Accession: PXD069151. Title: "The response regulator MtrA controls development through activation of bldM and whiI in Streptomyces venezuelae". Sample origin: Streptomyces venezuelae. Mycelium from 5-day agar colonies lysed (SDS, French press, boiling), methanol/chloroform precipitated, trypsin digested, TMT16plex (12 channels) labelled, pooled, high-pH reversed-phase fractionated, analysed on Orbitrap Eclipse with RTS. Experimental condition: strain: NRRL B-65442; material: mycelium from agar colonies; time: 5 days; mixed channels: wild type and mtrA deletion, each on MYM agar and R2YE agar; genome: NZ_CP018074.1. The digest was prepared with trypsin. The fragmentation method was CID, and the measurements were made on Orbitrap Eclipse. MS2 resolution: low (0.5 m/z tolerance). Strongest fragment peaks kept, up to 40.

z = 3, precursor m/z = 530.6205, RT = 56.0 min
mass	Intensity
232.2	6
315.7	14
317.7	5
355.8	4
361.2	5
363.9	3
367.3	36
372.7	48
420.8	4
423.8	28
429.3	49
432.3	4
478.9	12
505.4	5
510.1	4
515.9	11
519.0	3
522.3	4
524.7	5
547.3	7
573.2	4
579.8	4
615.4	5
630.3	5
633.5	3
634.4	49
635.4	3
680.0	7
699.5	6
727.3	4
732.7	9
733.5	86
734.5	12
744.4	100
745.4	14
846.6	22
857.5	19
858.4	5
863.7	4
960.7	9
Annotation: 232.2 [y(2) +GR] | 361.2 [y(3) +E] | 432.3 [y(4) +A] | 547.3 [y(5) +D] | 630.3 [y(6) +T(-h2o)] | 315.7 [y(6)^2] | 744.4 [y(7) +N] | 372.7 [y(7)^2] | 857.5 [y(8) +L] | 429.3 [y(8)^2] | 478.9 [y(9)^2 +V] | 505.4 [b(2) +(tmtpro)-TV] | 634.4 [b(3) +E] | 733.5 [b(4) +V] | 367.3 [b(4)^2] | 846.6 [b(5) +L] | 423.8 [b(5)^2] | 960.7 [b(6) +N] | 522.3 [b(7)^2 +T(-h2o)] | 615.4 [b(9)^2 +DA] | 680.0 [b(10)^2 +E] | 727.3 [y(7)-NH3] | 363.9 [y(7)-H2O^2] | 699.5 [b(11)-H2O^2] | 635.4 [b(3)+i] | 734.5 [b(4)+i] | 745.4 [y(7)+i] | 858.4 [y(8)+i]
Best candidate: (tmtpro)-TVEVLNT(-h2o)DAEGR
Estimated confidence: 90%
Calculated mass: 1588.8381 Da | Explained intensity: 91% | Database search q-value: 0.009 | Protein: Probable cytosol aminopeptidase (pepA, A0A5P2BC10) | Position in protein: 352-363 | Taxon: Streptomyces venezuelae | Order not fixed by the main ion series: T1-V2, G11-R12